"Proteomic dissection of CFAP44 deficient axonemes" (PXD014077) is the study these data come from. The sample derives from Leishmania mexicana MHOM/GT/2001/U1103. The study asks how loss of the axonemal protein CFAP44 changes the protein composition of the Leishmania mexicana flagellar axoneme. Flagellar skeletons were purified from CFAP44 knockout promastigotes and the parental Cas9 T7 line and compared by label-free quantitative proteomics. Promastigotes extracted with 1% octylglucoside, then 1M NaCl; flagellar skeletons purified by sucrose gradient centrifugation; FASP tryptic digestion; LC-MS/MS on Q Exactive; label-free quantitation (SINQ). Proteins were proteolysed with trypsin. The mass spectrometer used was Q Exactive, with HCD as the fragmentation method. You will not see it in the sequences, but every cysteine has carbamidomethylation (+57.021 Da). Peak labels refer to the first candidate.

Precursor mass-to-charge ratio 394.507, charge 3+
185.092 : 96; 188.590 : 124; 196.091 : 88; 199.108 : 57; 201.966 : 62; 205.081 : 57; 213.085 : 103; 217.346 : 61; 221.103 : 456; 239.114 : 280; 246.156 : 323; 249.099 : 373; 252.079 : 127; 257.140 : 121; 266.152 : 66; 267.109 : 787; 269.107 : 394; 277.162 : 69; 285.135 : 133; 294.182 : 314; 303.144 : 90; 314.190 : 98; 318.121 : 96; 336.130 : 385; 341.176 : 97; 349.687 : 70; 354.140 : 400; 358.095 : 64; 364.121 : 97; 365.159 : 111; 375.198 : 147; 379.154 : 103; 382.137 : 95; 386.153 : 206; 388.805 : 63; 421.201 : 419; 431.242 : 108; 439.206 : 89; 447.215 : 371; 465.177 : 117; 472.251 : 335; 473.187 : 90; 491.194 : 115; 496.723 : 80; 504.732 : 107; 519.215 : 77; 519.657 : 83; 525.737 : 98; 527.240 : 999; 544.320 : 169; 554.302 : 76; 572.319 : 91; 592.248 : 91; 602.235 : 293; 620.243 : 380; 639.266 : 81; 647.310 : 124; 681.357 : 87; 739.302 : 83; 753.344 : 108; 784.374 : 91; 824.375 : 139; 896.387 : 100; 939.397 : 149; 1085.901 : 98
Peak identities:
m/z 294.182: y2 +FK
m/z 431.242: y3 +H
m/z 647.310: y5 +SE
m/z 784.374: y6 +H
m/z 525.737: y8²⁺ +HE
m/z 269.107: b2 +MH
m/z 896.387: y7-NH3
Candidate peptides: {"MHEHSEHFK": 0.90}
Formula: C51H72N16O15S
Share of listed intensity explained: 11%
Cleavages seen: 6 of 8
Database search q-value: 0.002
Precursor neutral mass: 1180.499 Da
Order not fixed by the main ion series: S5-E6, F8-K9